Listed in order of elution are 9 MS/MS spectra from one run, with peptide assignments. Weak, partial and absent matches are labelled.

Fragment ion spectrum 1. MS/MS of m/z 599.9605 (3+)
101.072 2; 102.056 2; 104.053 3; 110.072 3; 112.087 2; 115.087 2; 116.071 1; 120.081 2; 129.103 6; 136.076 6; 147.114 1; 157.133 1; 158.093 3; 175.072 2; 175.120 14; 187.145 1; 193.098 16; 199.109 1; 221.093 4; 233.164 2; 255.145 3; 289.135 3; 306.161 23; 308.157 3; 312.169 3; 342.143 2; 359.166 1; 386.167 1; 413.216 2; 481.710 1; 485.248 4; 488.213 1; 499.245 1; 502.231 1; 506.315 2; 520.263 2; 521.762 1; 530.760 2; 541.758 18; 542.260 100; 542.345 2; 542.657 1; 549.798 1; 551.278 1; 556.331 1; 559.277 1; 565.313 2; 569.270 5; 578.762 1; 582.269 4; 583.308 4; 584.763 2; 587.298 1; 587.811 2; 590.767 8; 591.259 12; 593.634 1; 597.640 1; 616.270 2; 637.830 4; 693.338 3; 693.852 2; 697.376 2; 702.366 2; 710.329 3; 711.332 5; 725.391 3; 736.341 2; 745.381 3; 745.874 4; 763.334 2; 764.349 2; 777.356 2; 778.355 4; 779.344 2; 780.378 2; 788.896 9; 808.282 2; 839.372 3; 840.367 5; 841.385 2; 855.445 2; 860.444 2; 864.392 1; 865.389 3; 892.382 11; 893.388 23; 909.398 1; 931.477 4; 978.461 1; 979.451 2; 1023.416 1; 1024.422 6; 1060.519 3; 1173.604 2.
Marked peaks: 101.072 immonium Q, 102.056 immonium E, 110.072 immonium H, 112.087 immonium R-NH3, 136.076 immonium Y, 158.093 y1-NH3, 175.120 y1, 193.098 a2, 221.093 b2, 521.762 y9-H2O++, 530.760 y9++, 637.830 y11++, 697.376 y6, 745.381 y13++, 780.378 y14-NH3++, 788.896 y14++, 860.444 y7, 931.477 y8, 1060.519 y9, 1173.604 y10
Plausible peptides:
1) GYSSQTIEAYKGHAER via the M+1 peak: 99%

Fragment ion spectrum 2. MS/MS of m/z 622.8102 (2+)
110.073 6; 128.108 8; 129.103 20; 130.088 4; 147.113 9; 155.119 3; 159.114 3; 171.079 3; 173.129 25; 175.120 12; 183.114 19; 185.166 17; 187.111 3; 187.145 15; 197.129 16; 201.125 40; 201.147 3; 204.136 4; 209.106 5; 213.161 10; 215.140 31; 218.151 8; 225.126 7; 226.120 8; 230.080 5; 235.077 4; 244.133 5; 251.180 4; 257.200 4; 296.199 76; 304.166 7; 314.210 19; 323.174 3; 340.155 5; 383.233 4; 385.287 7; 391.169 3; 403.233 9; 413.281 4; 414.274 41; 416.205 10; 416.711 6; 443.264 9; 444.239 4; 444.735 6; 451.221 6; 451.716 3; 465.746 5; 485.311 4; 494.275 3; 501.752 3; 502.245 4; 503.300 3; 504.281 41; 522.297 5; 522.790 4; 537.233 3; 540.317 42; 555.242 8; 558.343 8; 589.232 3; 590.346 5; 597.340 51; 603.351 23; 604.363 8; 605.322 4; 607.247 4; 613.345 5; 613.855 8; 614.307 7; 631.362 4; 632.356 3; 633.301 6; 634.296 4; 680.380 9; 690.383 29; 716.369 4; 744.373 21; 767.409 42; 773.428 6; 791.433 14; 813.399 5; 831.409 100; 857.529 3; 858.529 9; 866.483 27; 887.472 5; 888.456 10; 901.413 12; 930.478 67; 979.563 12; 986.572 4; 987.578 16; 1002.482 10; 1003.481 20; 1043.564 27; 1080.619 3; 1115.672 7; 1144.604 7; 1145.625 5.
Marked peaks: 175.120 y1, 215.140 a2, 225.126 b2-H2O, 304.166 y2, 340.155 b3, 403.233 y3, 444.239 y8-H2O++, 501.752 y9++, 504.281 y4, 537.233 b5-H2O, 555.242 b5, 603.351 y5, 614.307 precursor-NH3++, 690.383 y6, 773.428 y7-H2O, 791.433 y7, 887.472 y8-H2O, 888.456 y8-NH3, 1002.482 y9
Plausible peptides:
1) EID[Dehydrated]NTSVTVER: 65%
2) E[Dehydrated]IDNTSVTVER: 20%
3) anything else: 15%

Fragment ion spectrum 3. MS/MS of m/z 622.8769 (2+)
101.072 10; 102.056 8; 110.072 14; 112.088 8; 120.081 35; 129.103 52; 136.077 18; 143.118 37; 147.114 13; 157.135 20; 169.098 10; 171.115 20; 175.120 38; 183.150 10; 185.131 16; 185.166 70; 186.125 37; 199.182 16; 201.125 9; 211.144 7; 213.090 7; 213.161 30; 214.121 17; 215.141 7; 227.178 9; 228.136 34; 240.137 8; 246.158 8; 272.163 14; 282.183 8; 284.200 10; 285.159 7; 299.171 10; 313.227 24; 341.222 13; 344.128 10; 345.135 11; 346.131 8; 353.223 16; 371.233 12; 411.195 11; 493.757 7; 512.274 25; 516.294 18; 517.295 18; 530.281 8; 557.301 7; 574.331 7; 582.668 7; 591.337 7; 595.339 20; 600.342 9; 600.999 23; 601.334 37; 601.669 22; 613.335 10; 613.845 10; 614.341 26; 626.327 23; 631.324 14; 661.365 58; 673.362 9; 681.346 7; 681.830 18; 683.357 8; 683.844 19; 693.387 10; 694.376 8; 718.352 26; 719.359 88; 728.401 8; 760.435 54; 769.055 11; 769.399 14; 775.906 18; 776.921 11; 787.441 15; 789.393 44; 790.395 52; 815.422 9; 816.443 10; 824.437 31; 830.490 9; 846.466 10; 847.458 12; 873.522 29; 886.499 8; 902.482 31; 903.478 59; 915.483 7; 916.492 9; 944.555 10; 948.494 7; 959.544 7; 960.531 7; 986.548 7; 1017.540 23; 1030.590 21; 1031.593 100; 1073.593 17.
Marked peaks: 101.072 immonium Q, 112.088 immonium R-NH3, 175.120 y1, 185.166 a2, 213.161 b2, 246.158 y2, 272.163 internal SAL, 282.183 b3-H2O, 284.200 internal ALV, 353.223 b4-H2O, 371.233 b4, 516.294 y10++, 557.301 y5-NH3, 574.331 y5, 661.365 y6, 760.435 y7, 873.522 y8, 944.555 y9, 1031.593 y10
Plausible peptides:
1) LVSALVSQSLAR via the M+1 peak: 99%

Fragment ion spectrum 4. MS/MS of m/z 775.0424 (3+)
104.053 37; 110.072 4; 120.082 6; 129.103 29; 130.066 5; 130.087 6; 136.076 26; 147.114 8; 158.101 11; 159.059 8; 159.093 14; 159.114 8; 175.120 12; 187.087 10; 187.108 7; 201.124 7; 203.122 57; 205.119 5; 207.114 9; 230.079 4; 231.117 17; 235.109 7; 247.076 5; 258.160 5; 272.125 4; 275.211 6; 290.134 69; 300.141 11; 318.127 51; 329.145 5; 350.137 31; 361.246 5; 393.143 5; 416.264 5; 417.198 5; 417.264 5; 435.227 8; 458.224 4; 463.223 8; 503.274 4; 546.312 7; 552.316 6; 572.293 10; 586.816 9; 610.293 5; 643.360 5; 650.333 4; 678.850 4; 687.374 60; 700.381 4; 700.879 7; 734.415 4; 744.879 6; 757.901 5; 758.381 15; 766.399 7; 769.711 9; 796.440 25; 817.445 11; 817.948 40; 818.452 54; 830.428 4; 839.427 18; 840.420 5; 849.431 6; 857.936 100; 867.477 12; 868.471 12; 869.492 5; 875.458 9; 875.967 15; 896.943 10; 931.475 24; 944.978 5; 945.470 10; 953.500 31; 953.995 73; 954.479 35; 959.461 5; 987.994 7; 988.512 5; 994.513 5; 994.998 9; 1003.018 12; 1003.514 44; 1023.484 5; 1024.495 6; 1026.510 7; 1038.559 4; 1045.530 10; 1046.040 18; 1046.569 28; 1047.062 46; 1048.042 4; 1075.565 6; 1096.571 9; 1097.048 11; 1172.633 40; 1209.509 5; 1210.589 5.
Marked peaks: 104.053 immonium M, 110.072 immonium H, 120.082 immonium F, 129.103 y1-H2O, 130.087 y1-NH3, 136.076 immonium Y, 147.114 y1, 159.093 immonium W, 275.211 y2, 290.134 a2, 318.127 b2, 329.145 internal VND, 393.143 internal NDY, 417.198 b3, 552.316 y5, 586.816 y11++, 643.360 y12++, 650.333 internal PFGGYK, 700.381 y13++, 700.879 y13++ iso1, 757.901 y14++, 796.440 y7, 839.427 y15++, 867.477 y8, 896.943 y16++, 1075.565 y10, 1172.633 y11
Plausible peptides:
1) MWVNDYN[Deamidated]NLPAHAPFGGYKK: 70%
2) MWVNDYNN[Deamidated]LPAHAPFGGYKK: 25%

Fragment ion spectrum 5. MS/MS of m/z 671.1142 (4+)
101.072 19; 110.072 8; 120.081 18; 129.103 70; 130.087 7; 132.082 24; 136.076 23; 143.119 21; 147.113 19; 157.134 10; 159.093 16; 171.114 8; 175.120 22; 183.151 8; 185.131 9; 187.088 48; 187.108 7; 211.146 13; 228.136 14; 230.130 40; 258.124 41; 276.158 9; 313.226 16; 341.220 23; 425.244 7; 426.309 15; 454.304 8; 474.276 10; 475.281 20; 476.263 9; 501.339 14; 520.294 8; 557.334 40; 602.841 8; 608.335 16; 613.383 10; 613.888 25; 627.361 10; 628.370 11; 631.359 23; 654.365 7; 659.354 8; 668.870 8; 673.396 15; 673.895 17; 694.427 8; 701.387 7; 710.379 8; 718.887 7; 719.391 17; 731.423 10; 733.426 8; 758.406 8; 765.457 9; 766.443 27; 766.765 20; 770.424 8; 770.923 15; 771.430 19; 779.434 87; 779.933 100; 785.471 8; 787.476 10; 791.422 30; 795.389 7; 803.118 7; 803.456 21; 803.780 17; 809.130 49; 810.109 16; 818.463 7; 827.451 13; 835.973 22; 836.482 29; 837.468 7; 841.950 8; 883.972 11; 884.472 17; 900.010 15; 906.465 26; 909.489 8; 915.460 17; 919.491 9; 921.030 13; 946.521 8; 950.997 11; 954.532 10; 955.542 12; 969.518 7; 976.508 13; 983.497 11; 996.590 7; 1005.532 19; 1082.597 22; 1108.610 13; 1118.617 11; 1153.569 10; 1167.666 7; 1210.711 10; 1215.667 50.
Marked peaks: 101.072 immonium Q, 110.072 immonium H, 120.081 immonium F, 129.103 y1-H2O, 130.087 y1-NH3, 143.119 a2, 147.113 y1, 159.093 immonium W, 171.114 b2, 276.158 b7+++, 631.359 y5, 668.870 b12++, 710.379 b13-H2O++, 719.391 b13++, 827.451 y7-NH3, 883.972 b16++, 884.472 b16++ iso1, 919.491 b17++, 976.508 b18++
Plausible peptides:
1) GIFHKDKLPN[Deamidated]GQTLTDANVGQWIK: 65%
2) GIFHKDKLPNGQ[Deamidated]TLTDANVGQWIK: 5%
3) anything else: 30%

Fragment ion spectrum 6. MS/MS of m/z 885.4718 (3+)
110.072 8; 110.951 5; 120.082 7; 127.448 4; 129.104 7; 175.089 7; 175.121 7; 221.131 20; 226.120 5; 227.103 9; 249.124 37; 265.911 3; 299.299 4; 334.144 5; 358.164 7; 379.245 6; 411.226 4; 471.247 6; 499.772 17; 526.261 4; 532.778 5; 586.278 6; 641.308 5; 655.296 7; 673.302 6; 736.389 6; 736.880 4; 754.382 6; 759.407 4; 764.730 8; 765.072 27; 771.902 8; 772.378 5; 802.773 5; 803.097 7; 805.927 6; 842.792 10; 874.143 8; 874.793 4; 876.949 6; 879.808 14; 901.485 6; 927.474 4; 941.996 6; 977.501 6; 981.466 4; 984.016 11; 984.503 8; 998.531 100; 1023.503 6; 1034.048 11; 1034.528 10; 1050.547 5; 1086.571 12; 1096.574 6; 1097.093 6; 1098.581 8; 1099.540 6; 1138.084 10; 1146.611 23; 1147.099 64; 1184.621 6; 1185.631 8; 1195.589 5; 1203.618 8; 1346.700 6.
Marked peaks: 120.082 immonium F, 129.104 y1-H2O, 221.131 a2, 227.103 internal PE, 249.124 b2, 358.164 internal EDL, 411.226 y3, 471.247 internal EIVE, 641.308 y5, 805.927 y13++, 977.501 y16++, 998.531 b17-H2O++, 1034.048 y17++, 1098.581 y18++, 1138.084 y19-H2O++, 1147.099 y19++, 1195.589 y10-H2O, 1203.618 y20++
Plausible peptides:
1) TFIPEIVEDLRQEN[Deamidated]KLSTEYTK: 25%
2) TFIPEIVEDLRQENKLSTEYTK via the M+1 peak: 20%
3) TFIPEIVEDLRQ[Deamidated]ENKLSTEYTK: 15%
4) anything else: 40%

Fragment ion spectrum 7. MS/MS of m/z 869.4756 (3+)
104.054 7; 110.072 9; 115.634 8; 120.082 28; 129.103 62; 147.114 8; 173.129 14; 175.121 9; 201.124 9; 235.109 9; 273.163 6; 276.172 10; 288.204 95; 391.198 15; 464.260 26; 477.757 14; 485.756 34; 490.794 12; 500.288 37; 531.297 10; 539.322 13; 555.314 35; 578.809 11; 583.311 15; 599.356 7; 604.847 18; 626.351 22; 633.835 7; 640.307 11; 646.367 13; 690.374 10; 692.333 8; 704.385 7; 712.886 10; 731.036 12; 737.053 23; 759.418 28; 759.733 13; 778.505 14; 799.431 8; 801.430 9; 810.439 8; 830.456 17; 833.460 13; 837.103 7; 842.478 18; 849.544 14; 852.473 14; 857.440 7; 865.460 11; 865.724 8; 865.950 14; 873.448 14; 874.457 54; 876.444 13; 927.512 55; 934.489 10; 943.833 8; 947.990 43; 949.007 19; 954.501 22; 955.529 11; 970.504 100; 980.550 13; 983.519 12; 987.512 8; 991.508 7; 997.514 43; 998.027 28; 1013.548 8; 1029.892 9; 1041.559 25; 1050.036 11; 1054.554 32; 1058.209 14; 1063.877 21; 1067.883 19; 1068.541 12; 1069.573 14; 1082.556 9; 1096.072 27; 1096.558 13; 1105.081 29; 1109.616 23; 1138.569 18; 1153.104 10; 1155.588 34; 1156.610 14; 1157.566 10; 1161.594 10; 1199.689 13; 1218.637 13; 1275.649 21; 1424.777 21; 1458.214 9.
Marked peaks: 104.054 immonium M, 129.103 y1-H2O, 147.114 y1, 485.756 y8++, 490.794 b9++, 555.314 b10++, 583.311 y10-NH3++, 604.847 b11++, 646.367 b12-H2O++, 704.385 b13-NH3++, 712.886 b13++, 778.505 b7, 810.439 b15-NH3++, 849.544 b8, 873.448 y7, 970.504 y8, 1069.573 y9, 1109.616 b10, 1424.777 b13
Plausible peptides:
1) VVNRPVIAMEVTDIVPPW[Oxidation]NEAIK: 70%
2) anything else: 30%

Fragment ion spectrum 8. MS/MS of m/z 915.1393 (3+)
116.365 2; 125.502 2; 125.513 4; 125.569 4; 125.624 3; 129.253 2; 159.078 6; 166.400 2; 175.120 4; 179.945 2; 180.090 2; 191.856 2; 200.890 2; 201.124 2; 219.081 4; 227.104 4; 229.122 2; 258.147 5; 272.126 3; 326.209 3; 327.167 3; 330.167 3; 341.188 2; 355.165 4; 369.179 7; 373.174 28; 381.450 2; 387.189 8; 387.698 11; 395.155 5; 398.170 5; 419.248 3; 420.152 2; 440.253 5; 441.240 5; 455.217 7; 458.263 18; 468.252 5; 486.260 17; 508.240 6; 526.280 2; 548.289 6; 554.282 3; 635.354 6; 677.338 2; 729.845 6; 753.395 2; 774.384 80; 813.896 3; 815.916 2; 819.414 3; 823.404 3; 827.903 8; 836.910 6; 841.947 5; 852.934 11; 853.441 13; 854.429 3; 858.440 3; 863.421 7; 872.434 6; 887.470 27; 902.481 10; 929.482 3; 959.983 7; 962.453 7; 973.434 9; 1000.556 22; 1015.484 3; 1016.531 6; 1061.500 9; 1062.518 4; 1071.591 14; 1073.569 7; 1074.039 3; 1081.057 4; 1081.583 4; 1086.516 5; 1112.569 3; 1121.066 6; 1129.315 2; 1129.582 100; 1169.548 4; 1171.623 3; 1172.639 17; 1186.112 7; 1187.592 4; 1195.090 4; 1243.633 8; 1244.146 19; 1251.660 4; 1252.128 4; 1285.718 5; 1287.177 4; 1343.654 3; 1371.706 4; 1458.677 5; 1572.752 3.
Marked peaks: 159.078 b2, 175.120 y1, 201.124 internal DL-CO, 227.104 internal PE, 229.122 internal DL, 258.147 b3, 272.126 internal GVD, 330.167 y5-H2O++, 355.165 b4-H2O, 373.174 b4, 387.698 y6++, 398.170 internal PGQD, 419.248 y3, 455.217 internal DLPE, 458.263 a5, 468.252 b5-H2O, 486.260 b5, 548.289 y4, 677.338 y5, 774.384 y6, 841.947 y15++, 887.470 y7, 959.983 y17++, 962.453 b9, 1000.556 y8, 1016.531 y18++, 1071.591 y9, 1081.057 y19++, 1121.066 y20-NH3++, 1129.582 y20++, 1172.639 y10, 1186.112 y21++, 1243.633 y22++, 1285.718 y11, 1343.654 b13, 1458.677 b14
Plausible peptides:
1) TGVDLPELDVPGQDLTALLPEEMLR + a sodium ion in place of a proton (+21.982 Da) (site open): 90%

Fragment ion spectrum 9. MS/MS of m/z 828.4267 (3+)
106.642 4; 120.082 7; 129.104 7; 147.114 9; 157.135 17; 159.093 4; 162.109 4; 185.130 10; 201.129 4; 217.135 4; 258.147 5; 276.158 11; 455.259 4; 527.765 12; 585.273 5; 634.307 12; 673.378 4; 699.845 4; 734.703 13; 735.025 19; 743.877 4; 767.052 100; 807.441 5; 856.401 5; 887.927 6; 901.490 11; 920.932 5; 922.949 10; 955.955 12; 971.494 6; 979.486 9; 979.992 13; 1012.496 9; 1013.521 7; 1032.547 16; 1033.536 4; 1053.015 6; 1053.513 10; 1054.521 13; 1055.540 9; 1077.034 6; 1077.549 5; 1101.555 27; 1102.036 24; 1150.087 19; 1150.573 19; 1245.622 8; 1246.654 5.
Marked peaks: 120.082 immonium F, 129.104 y1-H2O, 147.114 y1, 157.135 a2, 185.130 b2, 258.147 y2-H2O, 276.158 y2, 527.765 y9++, 585.273 y10++, 673.378 internal PPFLAF, 699.845 y12++, 734.703 y19+++, 767.052 y20+++, 922.949 y16++, 979.486 y17++, 979.992 y17++ iso1, 1053.015 y18++, 1053.513 y18++ iso1, 1054.521 y9, 1101.555 y19++, 1150.087 y20++
Plausible peptides:
1) ALPPFLAFLDQTDPEFAQAIEK with a sodium ion in place of a proton (+21.982 Da) (unlocalised): 40%
2) anything else: 60%

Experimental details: Origin (species): Acididesulfobacillus acetoxydans. Recorded for this sample: strain: DSM 29876; material: cells; medium: anoxic basal medium with glycerol and yeast extract; time: mid-exponential phase; treatment: nitrate as electron acceptor (20 mM nitrate). The protein sample was treated with trypsin for digestion. These are HCD spectra acquired on Orbitrap Exploris 480.